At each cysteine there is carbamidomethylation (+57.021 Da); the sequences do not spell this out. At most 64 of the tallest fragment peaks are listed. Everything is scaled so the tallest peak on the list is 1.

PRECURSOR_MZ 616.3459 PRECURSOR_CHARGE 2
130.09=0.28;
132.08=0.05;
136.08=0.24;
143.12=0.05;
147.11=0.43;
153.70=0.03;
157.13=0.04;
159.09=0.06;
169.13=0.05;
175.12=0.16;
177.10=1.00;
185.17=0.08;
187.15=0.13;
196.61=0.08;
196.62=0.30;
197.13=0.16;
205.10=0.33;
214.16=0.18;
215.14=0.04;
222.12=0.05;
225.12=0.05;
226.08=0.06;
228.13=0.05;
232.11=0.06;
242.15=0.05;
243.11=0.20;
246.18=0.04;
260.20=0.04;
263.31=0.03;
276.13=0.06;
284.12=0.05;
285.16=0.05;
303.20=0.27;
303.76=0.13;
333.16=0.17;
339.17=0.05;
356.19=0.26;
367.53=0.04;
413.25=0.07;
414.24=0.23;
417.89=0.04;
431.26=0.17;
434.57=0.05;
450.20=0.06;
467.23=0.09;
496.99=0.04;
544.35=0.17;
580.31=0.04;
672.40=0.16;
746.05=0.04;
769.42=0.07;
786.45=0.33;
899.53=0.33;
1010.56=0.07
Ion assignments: 177.10 (a2), 147.11 (y1), 786.45 (y7), 205.10 (b2), 899.53 (y8), 130.09 (y1-NH3), 303.20 (y3), 356.19 (internal-QLN), 414.24 (y4-NH3), 243.11 (internal-NQ), 214.16 (internal-QL-CO), 333.16 (b3), 544.35 (y5), 431.26 (y4), 672.40 (y6), 413.25 (y4-H2O), 769.42 (y7-NH3), 1010.56 (y9-NH3), 276.13 (internal-FQ), 285.16 (internal-QGV), 242.15 (internal-QL), 228.13 (internal-LN), 246.18 (y2)
What it could be: {"GFQLNQLQGVK": "99%"}
Molecular formula: C55H90N16O16 | Theoretical neutral mass: 1230.6721 Da | Intensity explained: 67% | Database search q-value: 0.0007 | Species: Equus caballus | Precursor neutral mass: 1230.677 Da | Peptide ends: one end was not made by the enzyme | Stretches of unproven order: G1-F2

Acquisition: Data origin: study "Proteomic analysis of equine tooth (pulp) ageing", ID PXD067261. Source organism: Equus caballus. Digestion was done with trypsin. Recorded on Q Exactive HF.